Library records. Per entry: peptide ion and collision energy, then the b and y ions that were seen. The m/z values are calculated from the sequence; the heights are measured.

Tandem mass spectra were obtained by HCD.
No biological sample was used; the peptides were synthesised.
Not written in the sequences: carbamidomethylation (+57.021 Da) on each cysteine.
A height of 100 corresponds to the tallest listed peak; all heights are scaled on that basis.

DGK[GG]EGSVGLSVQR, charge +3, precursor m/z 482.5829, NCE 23
	173.056 | 1.0 <b2>
	175.119 | 3.0 <y1>
	201.627 | 1.0 <y3++>
	245.143 | 8.0 <y4++>
	301.685 | 9.0 <y5++>
	303.178 | 14.0 <y2>
	330.195 | 8.0 <y6++>
	344.648 | 3.0 <b6++>
	379.730 | 5.0 <y7++>
	394.183 | 5.0 <b7++>
	402.246 | 20.0 <y3>
	415.194 | 7.0 <b3>
	422.693 | 7.0 <b8++>
	479.235 | 8.0 <b9++>
	489.278 | 100.0 <y4>
	516.278 | 3.0 <y10++>
	522.751 | 4.0 <b10++>
	544.236 | 4.0 <b4>
	602.362 | 18.0 <y5>
	636.315 | 2.0 <b12++>
	637.347 | 4.0 <y11++>
	659.383 | 76.0 <y6>
	688.290 | 19.0 <b6>
	758.452 | 4.0 <y7>
	787.358 | 18.0 <b7>
	844.380 | 31.0 <b8>
	957.464 | 5.0 <b9>
	1044.496 | 1.0 <b10>

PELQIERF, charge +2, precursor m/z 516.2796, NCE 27
	166.086 | 14.0 <y1>
	227.103 | 80.0 <b2>
	322.187 | 8.0 <y2>
	340.187 | 23.0 <b3>
	403.232 | 3.0 <y6++>
	433.740 | 10.0 <b7++>
	451.230 | 17.0 <y3>
	468.245 | 12.0 <b4>
	564.314 | 34.0 <y4>
	581.329 | 5.0 <b5>
	692.373 | 47.0 <y5>
	710.372 | 2.0 <b6>
	805.457 | 100.0 <y6>
	934.499 | 43.0 <y7>

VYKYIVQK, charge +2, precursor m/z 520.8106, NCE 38
	147.113 | 100.0 <y1>
	263.139 | 8.0 <b2>
	275.171 | 36.0 <y2>
	374.240 | 58.0 <y3>
	389.745 | 15.0 <y6++>
	391.234 | 11.0 <b3>
	487.324 | 36.0 <y4>
	554.297 | 21.0 <b4>
	650.387 | 82.0 <y5>
	667.381 | 10.0 <b5>
	778.482 | 53.0 <y6>
	941.545 | 24.0 <y7>

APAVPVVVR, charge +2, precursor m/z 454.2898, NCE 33
	169.097 | 34.0 <b2>
	175.119 | 7.0 <y1>
	240.134 | 30.0 <b3>
	285.192 | 5.0 <y5++>
	339.203 | 6.0 <b4>
	373.256 | 3.0 <y3>
	418.771 | 4.0 <y8++>
	472.324 | 3.0 <y4>
	569.377 | 100.0 <y5>
	668.445 | 11.0 <y6>
	739.482 | 25.0 <y7>
	836.535 | 3.0 <y8>

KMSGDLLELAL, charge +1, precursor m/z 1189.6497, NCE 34
	203.139 | 3.0 <y2>
	260.143 | 8.0 <b2>
	316.223 | 2.0 <y3>
	347.175 | 11.0 <b3>
	404.196 | 7.0 <b4>
	445.266 | 2.0 <y4>
	519.223 | 70.0 <b5>
	632.307 | 72.0 <b6>
	745.391 | 86.0 <b7>
	874.434 | 100.0 <b8>
	987.518 | 76.0 <b9>
	1058.555 | 53.0 <b10>

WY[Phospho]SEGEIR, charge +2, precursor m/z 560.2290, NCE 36
	175.119 | 69.0 <y1>
	288.203 | 73.0 <y2>
	417.246 | 4.0 <y3>
	430.116 | 14.0 <b2>
	474.267 | 50.0 <y4>
	517.148 | 3.0 <b3>
	603.310 | 25.0 <y5>
	646.191 | 2.0 <b4>
	690.342 | 100.0 <y6>
	933.371 | 82.0 <y7>

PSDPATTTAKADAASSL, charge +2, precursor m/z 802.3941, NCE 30
	132.102 | 16.0 <y1>
	185.092 | 20.0 <b2>
	219.134 | 61.0 <y2>
	300.119 | 100.0 <b3>
	306.166 | 32.0 <y3>
	569.257 | 19.0 <b6>
	578.778 | 18.0 <b12++>
	614.296 | 16.0 <b13++>
	634.304 | 8.0 <y7>
	649.815 | 17.0 <b14++>
	670.304 | 17.0 <b7>
	736.847 | 15.0 <b16++>
	762.399 | 24.0 <y8>
	771.352 | 21.0 <b8>
	833.436 | 23.0 <y9>
	842.389 | 30.0 <b9>
	934.484 | 31.0 <y10>
	970.484 | 18.0 <b10>
	1035.532 | 31.0 <y11>
	1041.521 | 13.0 <b11>
	1136.579 | 19.0 <y12>
	1156.548 | 27.0 <b12>
	1227.585 | 20.0 <b13>
	1298.622 | 15.0 <b14>

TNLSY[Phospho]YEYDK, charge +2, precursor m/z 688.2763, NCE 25
	147.113 | 4.0 <y1>
	216.098 | 90.0 <b2>
	262.140 | 8.0 <y2>
	329.182 | 23.0 <b3>
	416.214 | 4.0 <b4>
	425.203 | 11.0 <y3>
	524.189 | 3.0 <y7++>
	554.246 | 7.0 <y4>
	580.731 | 34.0 <y8++>
	637.753 | 7.0 <y9++>
	659.244 | 2.0 <b5>
	717.309 | 18.0 <y5>
	822.307 | 1.0 <b6>
	951.350 | 2.0 <b7>
	960.339 | 42.0 <y6>
	1047.371 | 100.0 <y7>
	1160.455 | 69.0 <y8>
	1274.498 | 2.0 <y9>

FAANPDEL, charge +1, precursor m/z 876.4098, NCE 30
	219.113 | 29.0 <b2>
	261.145 | 7.0 <y2>
	290.150 | 21.0 <b3>
	376.171 | 4.0 <y3>
	404.193 | 19.0 <b4>
	473.224 | 100.0 <y4>
	587.267 | 9.0 <y5>

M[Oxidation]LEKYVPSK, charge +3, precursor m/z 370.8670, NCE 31
	147.113 | 31.0 <y1>
	166.102 | 20.0 <y3++>
	234.145 | 61.0 <y2>
	261.127 | 12.0 <b2>
	331.198 | 100.0 <y3>
	390.169 | 14.0 <b3>
	430.266 | 9.0 <y4>
	518.264 | 6.0 <b4>
	593.329 | 3.0 <y5>
	681.328 | 13.0 <b5>

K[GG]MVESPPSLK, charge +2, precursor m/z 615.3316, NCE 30
	147.113 | 13.0 <y1>
	260.197 | 7.0 <y2>
	347.229 | 5.0 <y3>
	374.186 | 30.0 <b2>
	393.694 | 2.0 <b6++>
	444.282 | 11.0 <y4>
	473.254 | 31.0 <b3>
	541.334 | 59.0 <y5>
	602.297 | 11.0 <b4>
	628.366 | 48.0 <y6>
	689.329 | 15.0 <b5>
	757.409 | 48.0 <y7>
	786.381 | 2.0 <b6>
	856.477 | 100.0 <y8>
	970.466 | 5.0 <b8>
	987.518 | 31.0 <y9>
	1083.550 | 5.0 <b9>

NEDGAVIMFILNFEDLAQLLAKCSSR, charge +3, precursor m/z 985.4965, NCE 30
	175.119 | 8.2 <y1>
	244.093 | 94.5 <b2>
	262.151 | 5.5 <y2>
	349.183 | 13.7 <y3>
	359.120 | 26.0 <b3>
	416.141 | 27.4 <b4>
	487.178 | 71.2 <b5>
	509.214 | 50.7 <y4>
	586.247 | 47.9 <b6>
	623.850 | 5.5 <y11++>
	637.309 | 37.0 <y5>
	699.331 | 17.8 <b7>
	708.346 | 56.2 <y6>
	745.885 | 6.8 <y13++>
	819.419 | 15.1 <y14++>
	821.430 | 41.1 <y7>
	830.371 | 5.5 <b8>
	876.441 | 42.5 <y15++>
	932.983 | 53.4 <y16++>
	934.514 | 34.3 <y8>
	977.440 | 5.5 <b9>
	989.525 | 41.1 <y17++>
	1062.572 | 28.8 <y9>
	1063.059 | 60.3 <y18++>
	1090.524 | 2.7 <b10>
	1128.579 | 91.8 <y19++>
	1133.609 | 39.7 <y10>
	1185.121 | 100.0 <y20++>
	1234.656 | 41.1 <y21++>
	1246.694 | 24.7 <y11>
	1270.174 | 6.8 <y22++>
	1298.685 | 11.0 <y23++>
	1356.198 | 19.2 <y24++>
	1361.721 | 19.2 <y12>
	1490.763 | 20.5 <y13>
	1637.832 | 11.0 <y14>
	1751.875 | 13.7 <y15>
	1864.959 | 6.8 <y16>

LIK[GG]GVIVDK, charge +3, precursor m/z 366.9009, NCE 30
	147.113 | 50.0 <y1>
	181.108 | 4.0 <y3++>
	227.175 | 18.0 <b2>
	235.160 | 2.0 <b3++>
	237.650 | 7.0 <y4++>
	262.140 | 100.0 <y2>
	361.208 | 80.0 <y3>
	436.764 | 6.0 <y7++>
	469.313 | 4.0 <b3>
	474.292 | 47.0 <y4>
	526.335 | 3.0 <b4>
	573.361 | 7.0 <y5>
	625.403 | 12.0 <b5>
	630.382 | 38.0 <y6>
	872.520 | 3.0 <y7>